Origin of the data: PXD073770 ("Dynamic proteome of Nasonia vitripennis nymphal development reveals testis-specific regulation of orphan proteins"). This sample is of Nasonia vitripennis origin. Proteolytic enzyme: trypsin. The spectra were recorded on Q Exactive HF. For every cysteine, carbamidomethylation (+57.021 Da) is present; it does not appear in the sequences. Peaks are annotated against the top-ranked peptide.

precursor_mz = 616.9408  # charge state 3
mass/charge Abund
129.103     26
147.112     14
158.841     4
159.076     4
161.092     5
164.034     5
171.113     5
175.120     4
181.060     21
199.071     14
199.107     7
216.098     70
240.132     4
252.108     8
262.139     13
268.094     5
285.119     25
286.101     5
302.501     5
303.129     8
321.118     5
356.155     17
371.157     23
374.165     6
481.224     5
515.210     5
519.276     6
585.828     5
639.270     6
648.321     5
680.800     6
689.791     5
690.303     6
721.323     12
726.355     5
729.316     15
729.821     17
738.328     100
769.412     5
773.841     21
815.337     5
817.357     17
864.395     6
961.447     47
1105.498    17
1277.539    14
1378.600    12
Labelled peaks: 147.112 = y1 +K | 262.139 = y2 +D | 519.276 = y4 +KE | 648.321 = y5 +E | 864.395 = y7 +SE | 961.447 = y8 +P | 481.224 = y8^2+ | 1105.498 = y10 +GS | 1277.539 = y12 +GD | 639.270 = y12^2+ | 1378.600 = y13 +T | 689.791 = y13^2+ | 738.328 = y14^2+ +P | 773.841 = y15^2+ +A | 817.357 = y16^2+ +S | 216.098 = b2 +SQ | 303.129 = b3 +S | 374.165 = b4 +A | 729.821 = b15^2+ | 129.103 = y1-H2O | 680.800 = y13-H2O^2+ | 729.316 = y14-H2O^2+ | 199.071 = b2-NH3 | 285.119 = b3-H2O | 286.101 = b3-NH3 | 356.155 = b4-H2O | 159.076 = internal SA | 171.113 = internal PT-CO | 199.107 = internal PT | 371.157 = internal PTGD | 515.210 = internal PTGDGS
Top hit: SQSAPTGDGSPSEEKEDK, 99%
PTMs: none
Error: -0.8 ppm
Explained intensity: 84%
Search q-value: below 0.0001
Source protein: Methionine--tRNA ligase, cytoplasmic (100118578, A0A7M7LKN2)
Protein positions: 210-227
Observed mass: 1847.801 Da